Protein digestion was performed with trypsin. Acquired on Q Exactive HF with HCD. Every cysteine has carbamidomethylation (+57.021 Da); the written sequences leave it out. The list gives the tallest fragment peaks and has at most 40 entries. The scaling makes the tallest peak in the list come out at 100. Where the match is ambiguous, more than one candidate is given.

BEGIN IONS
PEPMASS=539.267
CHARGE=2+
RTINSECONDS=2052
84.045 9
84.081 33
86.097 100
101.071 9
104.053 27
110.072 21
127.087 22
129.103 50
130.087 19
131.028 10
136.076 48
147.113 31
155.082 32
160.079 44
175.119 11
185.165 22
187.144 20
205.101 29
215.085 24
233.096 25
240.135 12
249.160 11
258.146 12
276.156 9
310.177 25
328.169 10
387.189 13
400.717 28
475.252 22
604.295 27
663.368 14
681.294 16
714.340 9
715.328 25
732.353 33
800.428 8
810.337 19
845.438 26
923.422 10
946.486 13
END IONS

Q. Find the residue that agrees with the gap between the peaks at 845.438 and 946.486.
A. The separation is 101.048, consistent with threonine (T) at residue mass 101.048.

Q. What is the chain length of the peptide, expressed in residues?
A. A total of 9 residues.

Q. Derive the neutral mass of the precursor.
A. From (m/z − 1.00728) × 2 we get 1076.519 Da.

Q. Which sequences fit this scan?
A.
* MTIQEAQEK [99%]

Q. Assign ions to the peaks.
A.
m/z 84.05: imm. E-H2O
m/z 84.08: imm. K-NH3
m/z 86.10: imm. L/I
m/z 101.07: imm. Q
m/z 104.05: imm. M
m/z 129.10: y1-H2O
m/z 130.09: y1-NH3
m/z 147.11: y1
m/z 205.10: a2
m/z 215.09: b2-H2O
m/z 233.10: b2
m/z 258.15: y2-H2O
m/z 276.16: y2
m/z 328.17: b3-H2O
m/z 387.19: y3-NH3
m/z 475.25: y4
m/z 604.30: y5
m/z 714.34: y6-H2O
m/z 715.33: y6-NH3
m/z 732.35: y6
m/z 845.44: y7
m/z 946.49: y8

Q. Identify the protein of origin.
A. MazG nucleotide pyrophosphohydrolase domain protein (PBR_0065, D8DXN2), residues 1 to 9.

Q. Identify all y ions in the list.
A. y1, y2, y4, y5, y6, y7 and y8.